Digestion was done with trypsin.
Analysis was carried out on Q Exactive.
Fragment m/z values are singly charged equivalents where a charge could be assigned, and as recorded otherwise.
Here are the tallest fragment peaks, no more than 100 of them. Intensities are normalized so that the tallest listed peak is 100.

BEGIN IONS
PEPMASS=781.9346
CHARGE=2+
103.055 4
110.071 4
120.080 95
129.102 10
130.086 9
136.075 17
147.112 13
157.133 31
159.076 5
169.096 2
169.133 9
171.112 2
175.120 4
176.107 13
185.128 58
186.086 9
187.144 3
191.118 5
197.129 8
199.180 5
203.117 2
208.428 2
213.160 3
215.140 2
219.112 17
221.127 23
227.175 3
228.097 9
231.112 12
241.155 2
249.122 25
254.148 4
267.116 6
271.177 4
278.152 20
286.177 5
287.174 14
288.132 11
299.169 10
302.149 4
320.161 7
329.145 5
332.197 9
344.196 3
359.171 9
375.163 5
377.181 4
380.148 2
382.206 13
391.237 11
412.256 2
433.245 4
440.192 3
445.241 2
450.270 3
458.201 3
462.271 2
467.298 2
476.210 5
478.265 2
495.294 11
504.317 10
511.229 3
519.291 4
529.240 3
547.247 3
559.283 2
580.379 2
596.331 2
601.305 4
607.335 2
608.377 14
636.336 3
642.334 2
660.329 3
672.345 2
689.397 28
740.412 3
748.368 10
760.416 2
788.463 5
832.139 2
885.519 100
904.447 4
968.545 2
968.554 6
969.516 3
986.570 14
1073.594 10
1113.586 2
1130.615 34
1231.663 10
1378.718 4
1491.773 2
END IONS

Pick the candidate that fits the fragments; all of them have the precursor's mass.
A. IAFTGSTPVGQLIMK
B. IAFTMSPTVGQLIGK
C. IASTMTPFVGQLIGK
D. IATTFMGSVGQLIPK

A; IAFTGSTPVGQLIMK. For the b and y ions, the match counts are 15 for A, 8 for B, 3 for C and 4 for D.

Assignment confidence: confident
Ion assignments: y8 885.519 | immonium F 120.080 | b2 185.128 | y11 1130.615 | a2 157.133 | y6 689.397 | internal FT 249.122 | internal FT-CO 221.127 | y2 278.152 | internal AF 219.112 | y9 986.570 | internal PVGQLI 608.377 | internal PVGQ 382.206 | y1 147.112 | internal FT-H2O 231.112 | y3 391.237 | internal PVGQL 495.294 | y4 504.317 | internal GQL 299.169 | y10 1073.594 | y1-H2O 129.102 | y12 1231.663 | internal GQ 186.086 | b3 332.197 | internal PV-CO 169.133 | y1-NH3 130.086 | internal PV 197.129 | internal AFT 320.161 | y9-H2O 968.554 | internal TG 159.076 | internal AF-CO 191.118 | y7 788.463 | internal LI-CO 199.180 | internal PVG 254.148 | internal AFTG 377.181 | b4 433.245 | internal AFT-H2O 302.149 | y13 1378.718 | internal LI 227.175 | b7-H2O 660.329 | y11-NH3 1113.586 | internal GQLI 412.256 | b6-H2O 559.283 | y12-H2O(2+) 607.335